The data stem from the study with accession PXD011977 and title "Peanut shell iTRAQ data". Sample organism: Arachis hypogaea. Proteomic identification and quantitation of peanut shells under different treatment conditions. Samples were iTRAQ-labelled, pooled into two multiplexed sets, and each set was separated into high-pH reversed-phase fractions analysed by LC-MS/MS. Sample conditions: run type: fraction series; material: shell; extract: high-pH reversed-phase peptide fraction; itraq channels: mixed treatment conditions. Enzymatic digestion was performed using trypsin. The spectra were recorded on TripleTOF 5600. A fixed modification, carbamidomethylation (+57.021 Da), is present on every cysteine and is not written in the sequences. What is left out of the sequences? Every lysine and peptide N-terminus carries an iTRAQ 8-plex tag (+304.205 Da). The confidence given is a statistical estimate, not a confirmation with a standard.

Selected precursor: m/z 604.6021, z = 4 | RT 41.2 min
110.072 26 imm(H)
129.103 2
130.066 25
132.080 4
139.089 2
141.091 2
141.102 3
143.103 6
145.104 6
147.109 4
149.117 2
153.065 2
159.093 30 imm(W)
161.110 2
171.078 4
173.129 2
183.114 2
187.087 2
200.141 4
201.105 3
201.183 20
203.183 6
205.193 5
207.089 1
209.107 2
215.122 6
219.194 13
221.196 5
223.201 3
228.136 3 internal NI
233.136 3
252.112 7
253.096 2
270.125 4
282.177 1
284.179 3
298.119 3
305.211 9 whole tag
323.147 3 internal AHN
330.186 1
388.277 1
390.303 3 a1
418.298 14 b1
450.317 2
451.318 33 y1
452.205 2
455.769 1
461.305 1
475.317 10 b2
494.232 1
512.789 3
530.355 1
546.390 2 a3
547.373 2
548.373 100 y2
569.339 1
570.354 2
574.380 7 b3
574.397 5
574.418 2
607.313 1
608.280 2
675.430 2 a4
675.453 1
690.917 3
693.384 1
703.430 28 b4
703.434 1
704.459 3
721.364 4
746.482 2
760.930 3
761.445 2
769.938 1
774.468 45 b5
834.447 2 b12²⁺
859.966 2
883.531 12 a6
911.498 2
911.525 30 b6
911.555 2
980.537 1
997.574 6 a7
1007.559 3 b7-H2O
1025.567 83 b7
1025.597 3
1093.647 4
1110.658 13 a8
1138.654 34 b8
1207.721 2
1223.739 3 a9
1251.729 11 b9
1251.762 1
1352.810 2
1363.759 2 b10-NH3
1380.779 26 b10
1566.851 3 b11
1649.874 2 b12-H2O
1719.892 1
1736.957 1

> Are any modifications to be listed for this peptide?
Nope.

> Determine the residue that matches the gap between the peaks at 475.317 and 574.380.
Subtraction gives 99.063, which matches the residue mass of valine (V) (99.068).

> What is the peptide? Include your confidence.
1. LGVEAHNIIEWTSIPK	high

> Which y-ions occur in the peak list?
y1 and y2.

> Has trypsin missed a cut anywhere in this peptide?
Zero missed sites.

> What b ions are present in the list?
b1, b2, b3, b4, b5, b6, b7, b8, b9, b10, b11 and b12.